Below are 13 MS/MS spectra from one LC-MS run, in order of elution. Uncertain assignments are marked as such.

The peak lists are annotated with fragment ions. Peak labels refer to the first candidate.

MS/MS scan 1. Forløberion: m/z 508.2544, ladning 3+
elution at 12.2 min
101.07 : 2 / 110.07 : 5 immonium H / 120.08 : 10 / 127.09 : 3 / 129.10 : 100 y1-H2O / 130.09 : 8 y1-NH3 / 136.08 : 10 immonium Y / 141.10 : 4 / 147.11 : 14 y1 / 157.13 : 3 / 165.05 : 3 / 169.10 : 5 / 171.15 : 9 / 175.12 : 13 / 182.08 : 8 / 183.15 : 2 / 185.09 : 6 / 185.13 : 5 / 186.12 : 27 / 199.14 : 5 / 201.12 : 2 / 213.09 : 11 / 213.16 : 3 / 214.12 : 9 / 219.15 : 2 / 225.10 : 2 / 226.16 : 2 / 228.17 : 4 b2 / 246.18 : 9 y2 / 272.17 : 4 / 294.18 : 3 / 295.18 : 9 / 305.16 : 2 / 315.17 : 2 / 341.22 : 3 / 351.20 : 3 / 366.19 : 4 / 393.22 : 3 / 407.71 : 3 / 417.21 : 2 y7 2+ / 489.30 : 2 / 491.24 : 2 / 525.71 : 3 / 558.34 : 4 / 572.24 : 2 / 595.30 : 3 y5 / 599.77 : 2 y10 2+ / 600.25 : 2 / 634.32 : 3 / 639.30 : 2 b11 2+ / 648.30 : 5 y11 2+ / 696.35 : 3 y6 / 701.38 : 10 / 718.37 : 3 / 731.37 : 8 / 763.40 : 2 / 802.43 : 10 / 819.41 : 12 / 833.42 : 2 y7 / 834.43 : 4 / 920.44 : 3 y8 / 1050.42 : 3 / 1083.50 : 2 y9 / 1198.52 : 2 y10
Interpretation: VKPDYSHTGYEVK
Confidence: fairly confident
Monoisotopic mass: 1521.7464 Da
Error: -3.3 ppm
Protein match: Uncharacterized protein (CHLRE_11g477100v5, A0A2K3D8F0)
Measured neutral mass: 1521.741 Da

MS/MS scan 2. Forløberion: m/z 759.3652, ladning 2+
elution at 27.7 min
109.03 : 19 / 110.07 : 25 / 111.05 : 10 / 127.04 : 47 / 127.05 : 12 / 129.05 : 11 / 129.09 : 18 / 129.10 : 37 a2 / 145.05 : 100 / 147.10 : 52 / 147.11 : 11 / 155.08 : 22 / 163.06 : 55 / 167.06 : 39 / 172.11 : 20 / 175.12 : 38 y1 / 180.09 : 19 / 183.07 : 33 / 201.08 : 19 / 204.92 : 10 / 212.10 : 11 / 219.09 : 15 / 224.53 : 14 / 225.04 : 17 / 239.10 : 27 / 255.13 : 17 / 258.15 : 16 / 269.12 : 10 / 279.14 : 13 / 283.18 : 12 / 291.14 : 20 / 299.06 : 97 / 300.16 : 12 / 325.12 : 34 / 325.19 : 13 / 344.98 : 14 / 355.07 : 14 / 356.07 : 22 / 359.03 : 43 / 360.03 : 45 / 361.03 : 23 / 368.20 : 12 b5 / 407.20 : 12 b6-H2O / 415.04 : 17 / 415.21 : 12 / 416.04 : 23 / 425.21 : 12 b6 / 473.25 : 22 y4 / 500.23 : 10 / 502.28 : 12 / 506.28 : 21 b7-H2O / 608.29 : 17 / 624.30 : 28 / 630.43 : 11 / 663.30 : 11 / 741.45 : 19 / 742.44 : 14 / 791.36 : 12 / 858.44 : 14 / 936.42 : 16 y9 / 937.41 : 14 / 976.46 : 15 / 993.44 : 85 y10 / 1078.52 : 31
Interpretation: GVGGPGVGGSTSMPNSR with an M+1 precursor
Confidence: fairly confident
Monoisotopic mass: 1515.7100 Da
Protein match: Uncharacterized protein (CHLRE_12g497000v5, A0A2K3D3I5)
Measured neutral mass: 1516.716 Da (M+1 peak)

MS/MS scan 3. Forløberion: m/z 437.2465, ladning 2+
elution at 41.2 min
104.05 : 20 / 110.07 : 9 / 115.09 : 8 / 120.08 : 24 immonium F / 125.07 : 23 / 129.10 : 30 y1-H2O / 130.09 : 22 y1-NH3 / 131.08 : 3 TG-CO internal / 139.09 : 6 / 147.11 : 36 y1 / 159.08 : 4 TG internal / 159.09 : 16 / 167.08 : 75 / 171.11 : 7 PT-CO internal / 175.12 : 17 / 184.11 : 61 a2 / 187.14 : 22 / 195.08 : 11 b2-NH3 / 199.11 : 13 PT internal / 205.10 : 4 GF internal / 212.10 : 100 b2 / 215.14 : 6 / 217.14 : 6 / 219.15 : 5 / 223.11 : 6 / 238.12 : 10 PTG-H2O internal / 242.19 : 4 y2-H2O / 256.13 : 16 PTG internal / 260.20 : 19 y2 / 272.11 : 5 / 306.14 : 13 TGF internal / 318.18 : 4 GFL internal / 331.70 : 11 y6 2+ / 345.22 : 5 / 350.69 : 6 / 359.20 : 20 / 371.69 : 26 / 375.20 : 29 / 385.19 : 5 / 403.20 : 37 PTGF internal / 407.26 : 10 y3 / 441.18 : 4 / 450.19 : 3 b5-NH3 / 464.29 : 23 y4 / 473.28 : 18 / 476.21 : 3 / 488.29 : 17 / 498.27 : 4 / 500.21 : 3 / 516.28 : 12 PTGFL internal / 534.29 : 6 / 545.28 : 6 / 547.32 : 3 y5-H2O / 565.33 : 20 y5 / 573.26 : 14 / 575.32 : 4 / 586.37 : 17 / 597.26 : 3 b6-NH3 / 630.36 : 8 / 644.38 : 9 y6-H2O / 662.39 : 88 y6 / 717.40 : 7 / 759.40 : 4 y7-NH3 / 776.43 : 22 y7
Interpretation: PNPTGFLK
Confidence: confident
Monoisotopic mass: 872.4756 Da
Error: +3.3 ppm
Protein match: Parkin-co-regulated gene product (PACRG, B1B601)
Measured neutral mass: 872.478 Da

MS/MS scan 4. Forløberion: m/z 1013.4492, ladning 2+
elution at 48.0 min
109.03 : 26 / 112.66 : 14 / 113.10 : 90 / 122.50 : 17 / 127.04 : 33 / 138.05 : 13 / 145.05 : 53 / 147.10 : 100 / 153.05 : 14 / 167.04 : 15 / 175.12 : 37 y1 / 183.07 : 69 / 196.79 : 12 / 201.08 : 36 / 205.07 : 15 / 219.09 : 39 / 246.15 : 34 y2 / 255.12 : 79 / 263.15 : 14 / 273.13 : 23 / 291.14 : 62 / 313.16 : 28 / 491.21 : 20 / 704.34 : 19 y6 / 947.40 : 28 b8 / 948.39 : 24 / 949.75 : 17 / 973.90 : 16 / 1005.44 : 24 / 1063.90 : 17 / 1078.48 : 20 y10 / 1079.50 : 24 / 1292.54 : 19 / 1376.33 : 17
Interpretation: C[Carbamidomethyl]SSLMRPDGSTEPMTEAR with an M+1 precursor
Confidence: tentative
Measured neutral mass: 2024.884 Da (M+1 peak)

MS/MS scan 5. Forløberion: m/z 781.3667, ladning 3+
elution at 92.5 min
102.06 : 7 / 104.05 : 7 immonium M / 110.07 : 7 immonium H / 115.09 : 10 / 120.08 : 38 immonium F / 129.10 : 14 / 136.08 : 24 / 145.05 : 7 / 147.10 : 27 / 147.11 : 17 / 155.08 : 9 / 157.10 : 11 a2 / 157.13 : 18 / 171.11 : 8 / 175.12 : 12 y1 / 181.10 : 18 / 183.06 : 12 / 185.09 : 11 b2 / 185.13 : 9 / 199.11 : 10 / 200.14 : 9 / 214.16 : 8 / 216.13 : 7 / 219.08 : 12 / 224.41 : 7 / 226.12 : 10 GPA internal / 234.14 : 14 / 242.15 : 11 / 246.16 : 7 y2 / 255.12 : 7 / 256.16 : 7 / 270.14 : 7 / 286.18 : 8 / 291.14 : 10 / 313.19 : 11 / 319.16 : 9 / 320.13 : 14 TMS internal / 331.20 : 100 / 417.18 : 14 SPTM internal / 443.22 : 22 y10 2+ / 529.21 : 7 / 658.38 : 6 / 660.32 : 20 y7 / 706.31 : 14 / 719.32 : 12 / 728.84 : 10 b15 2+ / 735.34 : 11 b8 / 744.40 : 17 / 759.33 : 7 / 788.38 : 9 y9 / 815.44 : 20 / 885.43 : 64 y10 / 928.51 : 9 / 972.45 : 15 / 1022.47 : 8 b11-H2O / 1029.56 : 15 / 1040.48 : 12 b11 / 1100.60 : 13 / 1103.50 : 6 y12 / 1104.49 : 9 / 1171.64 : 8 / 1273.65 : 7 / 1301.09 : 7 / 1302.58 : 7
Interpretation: SPHSTGPAFASPTMSPGAGGGWGAR with an M+1 precursor
Confidence: fairly confident
Monoisotopic mass: 2340.0706 Da
Protein match: Protein kinase domain-containing protein (CHLRE_03g164250v5, A0A2K3DWM0)
Measured neutral mass: 2341.078 Da (M+1 peak)

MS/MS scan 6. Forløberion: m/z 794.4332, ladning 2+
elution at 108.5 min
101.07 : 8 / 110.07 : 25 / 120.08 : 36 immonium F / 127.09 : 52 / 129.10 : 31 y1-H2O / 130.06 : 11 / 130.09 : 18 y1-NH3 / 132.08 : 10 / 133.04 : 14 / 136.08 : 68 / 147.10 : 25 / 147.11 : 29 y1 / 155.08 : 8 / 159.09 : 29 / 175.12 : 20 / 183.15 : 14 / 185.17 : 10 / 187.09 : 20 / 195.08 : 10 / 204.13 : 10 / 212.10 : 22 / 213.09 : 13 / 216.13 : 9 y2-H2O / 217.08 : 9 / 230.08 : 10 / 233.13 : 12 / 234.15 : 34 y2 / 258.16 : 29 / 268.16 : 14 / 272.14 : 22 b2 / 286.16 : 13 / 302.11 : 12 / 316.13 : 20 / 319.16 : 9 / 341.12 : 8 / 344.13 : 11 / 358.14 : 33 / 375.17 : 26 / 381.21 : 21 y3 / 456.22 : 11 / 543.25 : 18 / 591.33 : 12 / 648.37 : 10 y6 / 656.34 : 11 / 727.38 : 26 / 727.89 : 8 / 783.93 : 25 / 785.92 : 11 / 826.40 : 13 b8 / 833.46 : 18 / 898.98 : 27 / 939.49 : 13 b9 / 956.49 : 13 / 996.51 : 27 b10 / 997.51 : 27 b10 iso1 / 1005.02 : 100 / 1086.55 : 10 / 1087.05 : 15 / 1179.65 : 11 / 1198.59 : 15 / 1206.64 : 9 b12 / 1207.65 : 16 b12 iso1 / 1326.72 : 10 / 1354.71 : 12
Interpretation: RDPTEAGVLGPLFSK with an M+1 precursor
Confidence: confident
Monoisotopic mass: 1585.8464 Da
Protein match: AAA+ ATPase domain-containing protein (CHLRE_11g476050v5, A0A2K3D8D3)
Measured neutral mass: 1586.852 Da (M+1 peak)

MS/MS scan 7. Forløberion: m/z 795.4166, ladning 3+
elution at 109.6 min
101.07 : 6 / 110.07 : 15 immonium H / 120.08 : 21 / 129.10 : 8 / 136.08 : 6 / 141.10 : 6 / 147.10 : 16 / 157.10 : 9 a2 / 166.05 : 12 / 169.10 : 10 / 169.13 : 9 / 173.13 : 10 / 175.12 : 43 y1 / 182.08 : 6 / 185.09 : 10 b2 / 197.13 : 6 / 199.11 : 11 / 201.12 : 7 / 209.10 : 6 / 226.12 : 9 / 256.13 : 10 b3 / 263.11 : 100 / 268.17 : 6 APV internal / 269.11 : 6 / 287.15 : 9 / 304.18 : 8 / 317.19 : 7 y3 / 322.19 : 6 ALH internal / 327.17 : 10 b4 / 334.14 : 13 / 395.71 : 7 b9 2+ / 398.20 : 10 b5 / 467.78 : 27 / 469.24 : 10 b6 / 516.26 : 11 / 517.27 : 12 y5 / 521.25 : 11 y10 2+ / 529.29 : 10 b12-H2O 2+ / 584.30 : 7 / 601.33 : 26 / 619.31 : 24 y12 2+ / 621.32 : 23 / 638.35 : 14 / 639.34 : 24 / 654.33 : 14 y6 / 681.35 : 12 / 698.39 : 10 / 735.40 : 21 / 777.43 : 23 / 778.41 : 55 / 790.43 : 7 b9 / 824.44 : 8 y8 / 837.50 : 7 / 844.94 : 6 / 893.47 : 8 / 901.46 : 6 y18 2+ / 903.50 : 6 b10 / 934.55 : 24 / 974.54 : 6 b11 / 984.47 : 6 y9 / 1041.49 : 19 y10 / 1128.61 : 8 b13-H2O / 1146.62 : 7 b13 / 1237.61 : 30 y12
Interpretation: SPAAAALHALATAPVGC[Carbamidomethyl]GLHAEAAR with an M+1 precursor
Confidence: confident
Monoisotopic mass: 2382.2226 Da
Protein match: NACHT domain-containing protein (CHLRE_17g723450v5, A0A2K3CQG1)
Measured neutral mass: 2383.228 Da (M+1 peak)

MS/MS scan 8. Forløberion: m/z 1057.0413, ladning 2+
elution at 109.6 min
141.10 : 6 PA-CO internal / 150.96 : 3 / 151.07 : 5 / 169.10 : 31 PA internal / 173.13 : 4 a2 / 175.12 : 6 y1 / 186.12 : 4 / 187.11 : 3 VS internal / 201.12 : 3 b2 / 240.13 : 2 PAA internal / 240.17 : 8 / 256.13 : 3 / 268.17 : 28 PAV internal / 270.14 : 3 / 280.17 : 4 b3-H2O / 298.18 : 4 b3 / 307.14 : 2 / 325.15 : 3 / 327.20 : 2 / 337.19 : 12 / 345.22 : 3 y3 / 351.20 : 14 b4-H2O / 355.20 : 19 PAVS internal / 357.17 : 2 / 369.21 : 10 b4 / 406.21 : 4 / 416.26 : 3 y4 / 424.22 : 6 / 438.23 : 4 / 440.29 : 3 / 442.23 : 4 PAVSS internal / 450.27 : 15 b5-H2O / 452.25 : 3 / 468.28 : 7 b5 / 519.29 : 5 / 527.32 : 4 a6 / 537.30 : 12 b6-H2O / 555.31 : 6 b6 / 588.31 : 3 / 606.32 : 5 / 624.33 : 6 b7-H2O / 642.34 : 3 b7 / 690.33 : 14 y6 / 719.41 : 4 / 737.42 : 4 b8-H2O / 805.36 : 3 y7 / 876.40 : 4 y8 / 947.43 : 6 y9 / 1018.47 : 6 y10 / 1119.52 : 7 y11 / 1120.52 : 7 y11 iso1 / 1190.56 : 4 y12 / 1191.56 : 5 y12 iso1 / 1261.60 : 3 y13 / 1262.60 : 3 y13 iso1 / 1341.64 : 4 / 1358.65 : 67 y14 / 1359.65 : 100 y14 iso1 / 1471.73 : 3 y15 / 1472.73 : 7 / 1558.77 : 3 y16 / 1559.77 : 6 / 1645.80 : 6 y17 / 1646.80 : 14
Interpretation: SLPAVSSLPAATAAADC[Carbamidomethyl]NAAVR
Confidence: confident
Monoisotopic mass: 2112.0634 Da
Error: +2.2 ppm
Measured neutral mass: 2112.068 Da

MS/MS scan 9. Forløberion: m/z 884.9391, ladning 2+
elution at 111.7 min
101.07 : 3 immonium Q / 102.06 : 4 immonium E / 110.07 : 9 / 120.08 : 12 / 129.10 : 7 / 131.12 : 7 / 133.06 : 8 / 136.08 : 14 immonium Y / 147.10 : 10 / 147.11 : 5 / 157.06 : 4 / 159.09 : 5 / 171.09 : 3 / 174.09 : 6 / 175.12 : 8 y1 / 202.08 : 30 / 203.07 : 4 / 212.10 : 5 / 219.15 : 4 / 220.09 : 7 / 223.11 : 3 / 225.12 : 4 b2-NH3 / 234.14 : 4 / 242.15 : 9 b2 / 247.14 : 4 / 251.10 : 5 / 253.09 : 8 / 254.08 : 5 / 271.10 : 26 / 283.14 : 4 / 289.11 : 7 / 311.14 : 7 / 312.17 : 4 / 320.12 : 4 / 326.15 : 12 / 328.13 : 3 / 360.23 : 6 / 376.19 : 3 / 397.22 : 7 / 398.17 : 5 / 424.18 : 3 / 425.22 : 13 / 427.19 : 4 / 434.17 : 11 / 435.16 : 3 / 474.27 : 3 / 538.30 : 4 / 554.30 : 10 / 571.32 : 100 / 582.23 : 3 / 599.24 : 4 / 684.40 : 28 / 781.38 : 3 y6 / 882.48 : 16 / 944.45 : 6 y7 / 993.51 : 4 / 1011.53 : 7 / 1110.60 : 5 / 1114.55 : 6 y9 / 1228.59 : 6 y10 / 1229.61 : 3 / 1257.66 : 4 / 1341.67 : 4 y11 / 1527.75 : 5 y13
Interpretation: LQGELNGLYQSYLDR
Confidence: leaning
Measured neutral mass: 1767.864 Da

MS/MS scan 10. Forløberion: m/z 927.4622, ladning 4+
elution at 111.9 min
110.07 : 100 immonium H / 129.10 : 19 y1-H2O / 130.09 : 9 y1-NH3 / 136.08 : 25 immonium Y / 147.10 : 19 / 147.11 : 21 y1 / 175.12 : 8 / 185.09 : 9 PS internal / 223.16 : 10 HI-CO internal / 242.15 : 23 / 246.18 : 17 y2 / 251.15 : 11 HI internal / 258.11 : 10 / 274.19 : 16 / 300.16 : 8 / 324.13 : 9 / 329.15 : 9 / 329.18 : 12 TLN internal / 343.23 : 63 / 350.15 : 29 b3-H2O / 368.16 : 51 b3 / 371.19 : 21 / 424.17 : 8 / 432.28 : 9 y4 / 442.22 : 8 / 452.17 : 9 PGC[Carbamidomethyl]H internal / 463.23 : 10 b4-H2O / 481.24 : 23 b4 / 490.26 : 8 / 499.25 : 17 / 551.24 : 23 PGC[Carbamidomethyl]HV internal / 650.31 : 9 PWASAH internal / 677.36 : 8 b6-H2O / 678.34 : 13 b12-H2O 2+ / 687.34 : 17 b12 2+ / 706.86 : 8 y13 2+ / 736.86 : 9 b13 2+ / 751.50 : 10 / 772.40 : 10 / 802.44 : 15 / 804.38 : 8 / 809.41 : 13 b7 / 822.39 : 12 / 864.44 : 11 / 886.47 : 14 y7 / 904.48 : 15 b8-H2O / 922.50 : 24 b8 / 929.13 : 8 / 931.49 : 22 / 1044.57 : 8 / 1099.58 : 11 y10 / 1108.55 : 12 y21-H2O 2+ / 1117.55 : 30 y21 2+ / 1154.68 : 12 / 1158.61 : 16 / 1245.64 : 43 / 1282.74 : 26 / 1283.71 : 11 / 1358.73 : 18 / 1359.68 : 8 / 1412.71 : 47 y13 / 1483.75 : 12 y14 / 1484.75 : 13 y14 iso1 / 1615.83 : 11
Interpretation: ETHITLNIPGC[Carbamidomethyl]HVPWASAHTAPSEGGVYQYSVVK with an M+1 precursor
Confidence: fairly confident
Monoisotopic mass: 3704.8046 Da
Measured neutral mass: 3705.820 Da (M+1 peak)

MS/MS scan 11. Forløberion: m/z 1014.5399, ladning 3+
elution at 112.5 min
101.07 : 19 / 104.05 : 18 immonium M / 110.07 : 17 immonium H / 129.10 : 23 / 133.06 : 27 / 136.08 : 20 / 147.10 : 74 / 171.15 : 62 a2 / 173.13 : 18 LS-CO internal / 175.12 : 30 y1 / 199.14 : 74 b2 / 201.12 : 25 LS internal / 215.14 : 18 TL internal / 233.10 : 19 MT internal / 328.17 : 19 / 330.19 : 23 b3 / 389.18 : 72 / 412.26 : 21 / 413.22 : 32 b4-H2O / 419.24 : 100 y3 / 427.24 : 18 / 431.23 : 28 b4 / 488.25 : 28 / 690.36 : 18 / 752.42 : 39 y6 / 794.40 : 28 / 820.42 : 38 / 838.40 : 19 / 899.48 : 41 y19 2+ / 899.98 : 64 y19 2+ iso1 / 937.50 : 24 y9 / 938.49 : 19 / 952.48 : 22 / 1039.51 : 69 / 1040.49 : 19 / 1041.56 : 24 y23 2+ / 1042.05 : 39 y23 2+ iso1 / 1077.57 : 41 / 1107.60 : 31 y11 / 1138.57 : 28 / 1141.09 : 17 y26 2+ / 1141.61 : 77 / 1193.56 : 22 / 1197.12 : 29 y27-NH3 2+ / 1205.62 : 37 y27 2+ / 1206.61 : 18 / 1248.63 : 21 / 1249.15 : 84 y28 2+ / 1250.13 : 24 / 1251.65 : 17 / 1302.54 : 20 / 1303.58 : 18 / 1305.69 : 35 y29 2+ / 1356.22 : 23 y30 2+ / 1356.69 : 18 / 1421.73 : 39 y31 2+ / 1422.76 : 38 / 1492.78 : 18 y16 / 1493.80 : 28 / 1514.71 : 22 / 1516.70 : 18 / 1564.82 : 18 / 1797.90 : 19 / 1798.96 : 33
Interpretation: VVMTLSQ[Deamidated]GAAGGGLPHAASGGIGLGGAPHVPFR with an M+1 precursor
Confidence: leaning
Close rivals: VVMTLSQGAAGGGLPHAASGGIGLGGAPHVPFR with an M+2 precursor - doubtful
The extra dalton could be deamidation or an isotope peak.
Protein match: Kinesin motor domain-containing protein (CHLRE_12g546100v5, A0A2K3D6I6)
Measured neutral mass: 3040.598 Da (M+1 peak)

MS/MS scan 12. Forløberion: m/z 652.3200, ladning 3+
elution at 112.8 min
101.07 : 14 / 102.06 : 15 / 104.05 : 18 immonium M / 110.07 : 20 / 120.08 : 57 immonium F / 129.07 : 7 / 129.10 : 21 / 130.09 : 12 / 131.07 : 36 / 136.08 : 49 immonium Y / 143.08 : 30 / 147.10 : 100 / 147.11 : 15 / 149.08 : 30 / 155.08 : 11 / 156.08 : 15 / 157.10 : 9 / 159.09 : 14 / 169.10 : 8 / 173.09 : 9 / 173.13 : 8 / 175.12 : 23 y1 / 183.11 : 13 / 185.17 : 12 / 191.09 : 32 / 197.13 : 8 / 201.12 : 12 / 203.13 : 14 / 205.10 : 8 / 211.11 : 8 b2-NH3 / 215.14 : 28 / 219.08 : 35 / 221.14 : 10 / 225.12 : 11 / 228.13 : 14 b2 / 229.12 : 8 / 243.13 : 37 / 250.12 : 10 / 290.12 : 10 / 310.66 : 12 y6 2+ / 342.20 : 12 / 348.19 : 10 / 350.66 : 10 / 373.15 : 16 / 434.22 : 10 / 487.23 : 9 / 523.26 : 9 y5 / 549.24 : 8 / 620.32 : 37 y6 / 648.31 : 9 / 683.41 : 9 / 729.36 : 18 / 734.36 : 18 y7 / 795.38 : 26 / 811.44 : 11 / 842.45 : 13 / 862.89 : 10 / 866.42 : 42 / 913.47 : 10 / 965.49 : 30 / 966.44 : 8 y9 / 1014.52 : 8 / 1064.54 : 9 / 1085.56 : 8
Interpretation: LNPSC[Carbamidomethyl]GIFVTMNPGYAGR with an M+1 precursor
Confidence: leaning
Measured neutral mass: 1953.938 Da (M+1 peak)

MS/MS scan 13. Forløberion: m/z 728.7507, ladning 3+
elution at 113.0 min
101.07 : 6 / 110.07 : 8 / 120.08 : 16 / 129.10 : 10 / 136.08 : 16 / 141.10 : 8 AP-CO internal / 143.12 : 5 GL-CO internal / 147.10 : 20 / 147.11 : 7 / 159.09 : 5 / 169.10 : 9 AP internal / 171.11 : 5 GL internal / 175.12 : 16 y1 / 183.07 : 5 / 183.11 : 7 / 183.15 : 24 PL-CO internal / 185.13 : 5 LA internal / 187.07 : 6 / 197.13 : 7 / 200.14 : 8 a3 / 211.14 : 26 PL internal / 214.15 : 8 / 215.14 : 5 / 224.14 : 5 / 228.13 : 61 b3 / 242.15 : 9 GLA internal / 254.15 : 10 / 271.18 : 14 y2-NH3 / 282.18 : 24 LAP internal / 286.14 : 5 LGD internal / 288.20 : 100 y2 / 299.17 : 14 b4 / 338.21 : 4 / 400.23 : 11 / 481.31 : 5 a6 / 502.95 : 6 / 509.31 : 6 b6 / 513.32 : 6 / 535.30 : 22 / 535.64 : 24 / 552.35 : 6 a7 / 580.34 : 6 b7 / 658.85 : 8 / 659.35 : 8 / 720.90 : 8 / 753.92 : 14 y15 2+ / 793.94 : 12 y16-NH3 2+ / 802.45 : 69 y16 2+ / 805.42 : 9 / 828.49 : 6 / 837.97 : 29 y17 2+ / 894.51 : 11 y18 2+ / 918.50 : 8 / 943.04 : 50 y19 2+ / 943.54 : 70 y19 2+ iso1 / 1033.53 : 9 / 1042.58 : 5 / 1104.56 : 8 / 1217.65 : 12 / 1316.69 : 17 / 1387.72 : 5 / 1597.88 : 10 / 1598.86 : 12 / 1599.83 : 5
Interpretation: GGLAPLAPPAGGSLRPTPLGDLR with an M+1 precursor
Confidence: fairly confident
Monoisotopic mass: 2182.2222 Da
Protein match: SRCR domain-containing protein (CHLRE_05g240700v5, A0A2K3DT68)
Measured neutral mass: 2183.230 Da (M+1 peak)

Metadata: The material is from Chlamydomonas reinhardtii. The sample: strain: 21gr (CC-1690, mt+); genotype: wild type; material: cilia. Digestion was done with trypsin. Acquired on Q Exactive HF with HCD.